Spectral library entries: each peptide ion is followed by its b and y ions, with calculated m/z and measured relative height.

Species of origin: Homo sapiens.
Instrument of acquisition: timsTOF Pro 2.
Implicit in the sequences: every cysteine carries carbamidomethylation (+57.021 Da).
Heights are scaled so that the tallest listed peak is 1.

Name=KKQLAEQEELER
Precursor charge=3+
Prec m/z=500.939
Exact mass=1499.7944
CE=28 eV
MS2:
1244.61 = 0.04 y10 | 1116.55 = 0.18 y9 | 1003.47 = 0.04 y8 | 932.43 = 0.16 y7 |
826.48 = 0.04 b7 | 803.39 = 0.26 y6 | 698.42 = 0.18 b6 | 686.86 = 0.04 y11^2 |
675.33 = 0.81 y5 | 569.38 = 0.30 b5 | 546.29 = 1.00 y4 | 542.79 = 0.04 b9^2 |
498.34 = 0.09 b4 | 478.26 = 0.08 b8^2 | 417.25 = 0.36 y3 | 385.26 = 0.09 b3 |
349.71 = 0.08 b6^2 | 304.16 = 0.25 y2 | 257.20 = 0.29 b2
$$$$

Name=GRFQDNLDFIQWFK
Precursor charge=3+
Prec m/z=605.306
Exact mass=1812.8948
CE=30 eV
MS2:
1334.65 = 0.49 b11 | 1093.51 = 0.24 b9 | 983.50 = 0.25 y7 | 946.44 = 0.12 b8 |
868.47 = 0.32 y6 | 831.41 = 1.00 b7 | 721.40 = 0.51 y5 | 718.33 = 0.82 b6 |
608.32 = 0.80 y4 | 604.28 = 0.80 b5 | 547.26 = 0.11 b9^2 | 489.26 = 0.48 b4 |
480.26 = 0.87 y3 | 473.72 = 0.56 b8^2 | 416.21 = 0.87 b7^2 | 361.21 = 0.13 y5^2 |
294.18 = 0.30 y2
$$$$

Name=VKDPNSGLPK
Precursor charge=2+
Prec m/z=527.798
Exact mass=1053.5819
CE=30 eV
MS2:
955.52 = 0.07 y9 | 908.48 = 0.07 b9 | 827.43 = 0.30 y8 | 811.43 = 0.14 b8 |
712.40 = 0.54 y7 | 698.35 = 0.25 b7 | 615.35 = 0.25 y6 | 501.30 = 0.39 y5 |
414.27 = 0.29 y4 | 357.25 = 0.07 y3 | 343.20 = 0.50 b3 | 244.17 = 0.16 y2 |
228.17 = 1.00 b2
$$$$

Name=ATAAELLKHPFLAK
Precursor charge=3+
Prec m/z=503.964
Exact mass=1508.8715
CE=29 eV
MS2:
1066.68 = 0.17 y9 | 840.51 = 0.43 y7 | 712.41 = 0.23 y6 | 669.40 = 0.18 y12^2 |
633.88 = 0.28 y11^2 | 575.36 = 1.00 y5 | 478.30 = 0.31 y4 | 331.23 = 0.24 y3 |
288.18 = 0.43 y5^2 | 218.15 = 0.30 y2
$$$$

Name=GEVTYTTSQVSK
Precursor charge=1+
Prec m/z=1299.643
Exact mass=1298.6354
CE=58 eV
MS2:
1242.62 = 0.12 y11 | 1113.58 = 0.62 y10 | 1066.51 = 0.14 b10 | 967.44 = 1.00 b9 |
913.46 = 0.38 y8 | 750.40 = 0.26 y7 | 651.30 = 0.25 b6 | 649.35 = 0.26 y6 |
550.25 = 0.32 b5 | 548.30 = 0.33 y5 | 461.27 = 0.57 y4 | 286.14 = 0.67 b3
$$$$

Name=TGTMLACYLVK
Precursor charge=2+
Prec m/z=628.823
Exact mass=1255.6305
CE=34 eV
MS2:
1098.57 = 0.30 y9 | 997.52 = 0.57 y8 | 866.48 = 0.30 y7 | 753.40 = 0.78 y6 |
682.36 = 0.34 y5 | 522.33 = 1.00 y4 | 391.16 = 0.13 b4 | 359.27 = 0.80 y3 |
260.12 = 0.38 b3 | 246.18 = 0.74 y2
$$$$

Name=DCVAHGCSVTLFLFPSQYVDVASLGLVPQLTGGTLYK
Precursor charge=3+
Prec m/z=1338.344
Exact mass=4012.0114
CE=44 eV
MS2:
1617.92 = 0.20 y16 | 1607.73 = 0.30 b14 | 1546.88 = 0.35 y15 | 1468.72 = 0.54 b27^2 |
1419.19 = 0.14 b26^2 | 1347.58 = 0.99 b12 | 1346.77 = 0.37 y13 | 1334.13 = 0.38 b24^2 |
1289.75 = 0.14 y12 | 1277.18 = 0.94 y24^2 | 1203.65 = 1.00 y23^2 | 1176.66 = 0.32 y11 |
1077.59 = 0.38 y10 | 773.95 = 0.85 y15^2 | 739.40 = 0.97 y7 | 674.29 = 0.51 b12^2
$$$$

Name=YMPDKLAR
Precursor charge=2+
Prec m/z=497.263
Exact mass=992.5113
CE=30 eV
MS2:
699.41 = 1.00 y6 | 602.36 = 0.68 y5 | 487.34 = 0.44 y4 | 359.24 = 0.56 y3 |
295.11 = 0.66 b2
$$$$

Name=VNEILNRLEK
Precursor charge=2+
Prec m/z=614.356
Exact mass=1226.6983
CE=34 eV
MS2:
1128.64 = 1.00 y9 | 1014.59 = 0.55 y8 | 885.55 = 0.49 y7 | 839.47 = 0.72 b7 |
772.47 = 0.56 y6 | 659.38 = 0.81 y5 | 545.34 = 0.65 y4 | 389.24 = 0.50 y3 |
343.16 = 0.26 b3
$$$$

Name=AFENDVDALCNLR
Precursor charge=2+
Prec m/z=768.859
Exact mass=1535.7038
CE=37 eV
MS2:
1189.56 = 0.34 y10 | 1075.52 = 1.00 y9 | 960.49 = 0.35 y8 | 861.42 = 0.15 y7 |
746.40 = 0.85 y6 | 577.23 = 0.35 b5 | 562.28 = 0.48 y4 | 402.25 = 0.61 y3 |
288.20 = 0.15 y2
$$$$

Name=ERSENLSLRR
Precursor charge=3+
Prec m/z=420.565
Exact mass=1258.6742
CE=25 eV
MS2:
816.38 = 0.82 b7 | 616.27 = 1.00 b5 | 543.29 = 0.42 b9^2 | 531.34 = 0.78 y4 |
502.23 = 0.45 b4 | 487.77 = 0.82 y8^2 | 465.24 = 0.52 b8^2 | 444.30 = 0.63 y3 |
379.74 = 0.77 y6^2 | 373.18 = 0.75 b3 | 322.71 = 0.93 y5^2
$$$$

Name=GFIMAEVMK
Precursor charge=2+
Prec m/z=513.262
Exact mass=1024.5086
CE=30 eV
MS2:
821.43 = 0.33 y7 | 708.34 = 0.47 y6 | 577.30 = 0.30 y5 | 506.26 = 1.00 y4 |
377.22 = 0.14 y3 | 278.15 = 0.14 y2
$$$$